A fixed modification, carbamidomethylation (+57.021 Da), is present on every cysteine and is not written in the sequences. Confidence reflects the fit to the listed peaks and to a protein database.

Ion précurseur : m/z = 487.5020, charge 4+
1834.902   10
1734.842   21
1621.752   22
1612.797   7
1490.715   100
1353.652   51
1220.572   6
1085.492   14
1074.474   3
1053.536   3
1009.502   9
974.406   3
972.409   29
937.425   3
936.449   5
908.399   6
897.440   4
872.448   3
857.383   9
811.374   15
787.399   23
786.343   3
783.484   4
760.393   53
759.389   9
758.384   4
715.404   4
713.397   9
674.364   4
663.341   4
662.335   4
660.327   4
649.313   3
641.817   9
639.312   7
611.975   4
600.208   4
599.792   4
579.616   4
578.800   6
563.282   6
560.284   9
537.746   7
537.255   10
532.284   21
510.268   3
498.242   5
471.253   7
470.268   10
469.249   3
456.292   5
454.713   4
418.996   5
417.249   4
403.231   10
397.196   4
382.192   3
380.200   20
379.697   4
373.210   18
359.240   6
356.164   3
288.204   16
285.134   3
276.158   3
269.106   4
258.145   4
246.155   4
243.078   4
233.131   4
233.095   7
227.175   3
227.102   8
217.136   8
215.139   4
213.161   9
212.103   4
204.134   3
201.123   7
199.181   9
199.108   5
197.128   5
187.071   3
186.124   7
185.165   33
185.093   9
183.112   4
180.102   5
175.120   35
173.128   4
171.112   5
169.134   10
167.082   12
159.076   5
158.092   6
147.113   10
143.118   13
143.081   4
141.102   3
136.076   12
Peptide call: IVLMHANDRHEVDELR, confident
Chemical formula: C82H135N27O26S
Precursor mass error: -0.2 ppm
Cleavages seen: 12 of 15
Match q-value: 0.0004
Measured neutral mass: 1945.979 Da
Order not fixed by the main ion series: N7-D8, E11-D13
Assignments: y1-NH3 158.092; y1 175.120; a2 185.165; b2 213.161; int MH 269.106; y2 288.204; int LMH 382.192; y3 417.249; y15^3+ 611.975; y10^2+ 641.817; y6 760.393; y13^2+ 811.374; y7 897.440; y8 1053.536; y11 1353.652; y12 1490.715; y13 1621.752; y14 1734.842

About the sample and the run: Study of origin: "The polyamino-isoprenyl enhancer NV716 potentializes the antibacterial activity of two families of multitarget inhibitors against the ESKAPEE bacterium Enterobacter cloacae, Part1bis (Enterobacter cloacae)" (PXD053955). organism=Enterobacter cloacae. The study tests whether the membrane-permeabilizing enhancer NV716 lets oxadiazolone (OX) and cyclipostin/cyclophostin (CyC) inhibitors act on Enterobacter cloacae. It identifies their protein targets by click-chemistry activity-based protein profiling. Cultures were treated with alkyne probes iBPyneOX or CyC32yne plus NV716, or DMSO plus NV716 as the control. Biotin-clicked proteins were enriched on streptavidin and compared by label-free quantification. Recorded for this sample: strain: ATCC 23355; material: cell lysate; extract: streptavidin enrichment of click-labelled proteins. For digestion, trypsin was used. Instrument of acquisition: Q Exactive Plus. The software merged each recognised isotope cluster into one peak at charge 1.